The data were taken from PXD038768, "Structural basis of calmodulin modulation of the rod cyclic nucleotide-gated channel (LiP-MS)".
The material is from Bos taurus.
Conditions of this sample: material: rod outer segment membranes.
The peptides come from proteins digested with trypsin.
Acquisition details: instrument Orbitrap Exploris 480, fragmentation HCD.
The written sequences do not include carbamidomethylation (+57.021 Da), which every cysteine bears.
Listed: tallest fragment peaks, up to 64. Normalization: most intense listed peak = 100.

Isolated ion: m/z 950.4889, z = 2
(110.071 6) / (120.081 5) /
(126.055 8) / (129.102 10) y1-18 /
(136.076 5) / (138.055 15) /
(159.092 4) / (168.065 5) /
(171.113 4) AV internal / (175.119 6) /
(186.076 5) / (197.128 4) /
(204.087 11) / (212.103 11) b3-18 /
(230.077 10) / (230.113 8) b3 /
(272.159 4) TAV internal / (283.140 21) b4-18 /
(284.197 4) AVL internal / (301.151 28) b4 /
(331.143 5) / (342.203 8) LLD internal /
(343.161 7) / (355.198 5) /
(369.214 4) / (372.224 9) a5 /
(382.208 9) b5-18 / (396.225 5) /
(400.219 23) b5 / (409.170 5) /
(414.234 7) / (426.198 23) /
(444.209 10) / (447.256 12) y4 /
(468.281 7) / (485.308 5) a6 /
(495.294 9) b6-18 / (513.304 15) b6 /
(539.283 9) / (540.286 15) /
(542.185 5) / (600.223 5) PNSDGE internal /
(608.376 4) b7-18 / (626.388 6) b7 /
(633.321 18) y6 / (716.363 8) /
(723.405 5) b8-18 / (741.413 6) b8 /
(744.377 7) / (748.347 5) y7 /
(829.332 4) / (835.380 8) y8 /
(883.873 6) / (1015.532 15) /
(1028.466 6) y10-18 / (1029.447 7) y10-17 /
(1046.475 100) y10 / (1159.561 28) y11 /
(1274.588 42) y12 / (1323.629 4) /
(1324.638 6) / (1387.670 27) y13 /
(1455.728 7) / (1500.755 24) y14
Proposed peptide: GATAVLLDLPNSDGETQAK
P(correct): 99%
Modified residues: none | Chemical formula: C80H134N22O31 | Theoretical neutral mass: 1898.9585 Da | Mass error: +2.5 ppm | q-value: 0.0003 | Neutral mass: 1898.963 Da | Specificity: one end was not made by the enzyme | Stretches of unproven order: G1-T3, P10-N11, G14-E15, T16-K19